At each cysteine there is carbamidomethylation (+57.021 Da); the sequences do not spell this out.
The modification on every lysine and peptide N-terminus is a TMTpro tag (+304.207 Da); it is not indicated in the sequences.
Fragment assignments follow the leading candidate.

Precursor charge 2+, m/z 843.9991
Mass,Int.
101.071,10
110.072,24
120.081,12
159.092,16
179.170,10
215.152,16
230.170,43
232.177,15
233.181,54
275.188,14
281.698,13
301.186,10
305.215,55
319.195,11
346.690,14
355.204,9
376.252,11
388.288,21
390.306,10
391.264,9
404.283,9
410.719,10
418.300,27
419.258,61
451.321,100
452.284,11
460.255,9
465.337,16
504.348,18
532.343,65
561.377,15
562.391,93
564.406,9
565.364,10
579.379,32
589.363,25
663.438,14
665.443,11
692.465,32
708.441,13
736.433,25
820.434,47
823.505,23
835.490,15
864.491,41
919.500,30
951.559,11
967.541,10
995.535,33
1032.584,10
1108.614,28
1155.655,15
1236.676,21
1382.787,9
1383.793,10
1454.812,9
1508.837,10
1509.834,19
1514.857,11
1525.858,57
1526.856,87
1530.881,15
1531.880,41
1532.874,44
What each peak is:
451.321: y1+ +K
579.379: y2+ +Q
692.465: y3+ +L
823.505: y4+ +M
951.559: y5+ +Q
1155.655: y7+ +GF
419.258: b1+ +N
532.343: b2+ +L
589.363: b3+ +G
736.433: b4+ +F
864.491: b5+ +Q
995.535: b6+ +M
1108.614: b7+ +L
1236.676: b8+ +Q
391.264: a1+
504.348: a2+
708.441: a4+
967.541: a6+
835.490: parent-NH3++
101.071: imm. Q
120.081: imm. F
305.215: whole tag
First choice: NLGFQMLQK (prob. 99%)
Calculated monoisotopic mass: 1685.9784 Da
Mass error: +3.1 ppm
Matched intensity: 41%
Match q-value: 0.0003
Protein match: SURP and G-patch domain-containing protein 2 (SUGP2, Q8IX01)
Species: Homo sapiens
Precursor neutral mass: 1685.984 Da
Residues the ladder does not order: none

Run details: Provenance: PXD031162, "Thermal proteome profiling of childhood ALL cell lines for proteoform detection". The sample was sourced from Homo sapiens. Recorded for this sample: material: cells; health: childhood B cell precursor acute lymphoblastic leukemia; extract: soluble protein after heat treatment; fraction: 57. Proteolysis: trypsin. Instrument and fragmentation method: Q Exactive HF, HCD.